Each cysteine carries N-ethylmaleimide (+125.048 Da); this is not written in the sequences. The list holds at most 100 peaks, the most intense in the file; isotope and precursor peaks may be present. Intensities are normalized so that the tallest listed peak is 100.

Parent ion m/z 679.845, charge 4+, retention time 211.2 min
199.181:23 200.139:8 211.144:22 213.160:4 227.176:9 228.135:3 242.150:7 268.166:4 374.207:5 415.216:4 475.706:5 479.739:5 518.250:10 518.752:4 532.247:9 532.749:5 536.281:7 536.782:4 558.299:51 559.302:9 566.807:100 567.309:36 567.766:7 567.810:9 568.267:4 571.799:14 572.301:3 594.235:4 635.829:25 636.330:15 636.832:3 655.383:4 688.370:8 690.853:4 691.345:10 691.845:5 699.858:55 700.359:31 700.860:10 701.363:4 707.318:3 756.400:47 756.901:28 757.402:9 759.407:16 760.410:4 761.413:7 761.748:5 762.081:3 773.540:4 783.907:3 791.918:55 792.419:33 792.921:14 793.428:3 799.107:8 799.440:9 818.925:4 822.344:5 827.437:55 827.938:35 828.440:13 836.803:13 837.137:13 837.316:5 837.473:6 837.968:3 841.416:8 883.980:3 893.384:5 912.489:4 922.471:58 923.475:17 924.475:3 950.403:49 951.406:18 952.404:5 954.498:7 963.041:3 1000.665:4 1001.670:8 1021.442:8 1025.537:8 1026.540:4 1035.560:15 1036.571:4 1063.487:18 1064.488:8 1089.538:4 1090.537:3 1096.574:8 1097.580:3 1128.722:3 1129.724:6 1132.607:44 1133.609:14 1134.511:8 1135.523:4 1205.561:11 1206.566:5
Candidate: ICHDLDAGLAALQQALERDPANTR
ID confidence: 99%
Modified residues: only the fixed ones
Calculated monoisotopic mass: 2715.3399 Da
Backbone bonds with an ion: 15 of 23
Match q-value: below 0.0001
Organism: Drosophila melanogaster
Order not fixed by the main ion series: I1-D4, R18-D19, P20-R24
Assigned peaks: int. LQ (242.150) | y7^2 (415.216) | b8^2 (475.706) | y8^2 (479.739) | b9^2 (532.247) | b9^2 13C (532.749) | y9^2 (536.281) | y9^2 13C (536.782) | y5 (558.299) | y5 13C (559.302) | b10^2 (567.766) | b10^2 13C (568.267) | y10^2 (571.799) | y10^2 13C (572.301) | b4 (594.235) | y11^2 (635.829) | y11^2 13C (636.330) | y11^2 13C2 (636.832) | y12-18^2 (690.853) | y12-17^2 (691.345) | y12-17^2 13C (691.845) | y12^2 (699.858) | y12^2 13C (700.359) | y12^2 13C2 (700.860) | y12^2 13C3 (701.363) | b5 (707.318) | y13^2 (756.400) | y13^2 13C (756.901) | y13^2 13C2 (757.402) | y14^2 (791.918) | y14^2 13C (792.419) | y14^2 13C2 (792.921) | y14^2 13C3 (793.428) | y15-17^2 (818.925) | b6 (822.344) | y15^2 (827.437) | y15^2 13C (827.938) | y15^2 13C2 (828.440) | y16^2 (883.980) | b7 (893.384) | y17^2 (912.489) | b8 (950.403) | b8 13C (951.406) | b8 13C2 (952.404) | b9 (1063.487) | b9 13C (1064.488) | b11 (1205.561) | b11 13C (1206.566)
Likely interfering peptide: LLPLYASCLLK (2+, m/z 679.89): b2 (227.176) | y5 (688.370) | y6 (759.407) | y7 (922.471) | y8 (1035.560) | y9 (1132.607)

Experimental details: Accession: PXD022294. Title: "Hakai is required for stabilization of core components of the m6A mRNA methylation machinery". Source organism: Drosophila melanogaster. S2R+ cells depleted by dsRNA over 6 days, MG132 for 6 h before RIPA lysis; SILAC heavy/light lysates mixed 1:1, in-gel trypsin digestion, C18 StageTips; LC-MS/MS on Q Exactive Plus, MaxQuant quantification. The sample: strain: S2R+; material: cells; genotype: control knockdown (lacZ dsRNA). The digest was prepared with trypsin. Instrument: Q Exactive Plus; fragmentation: HCD.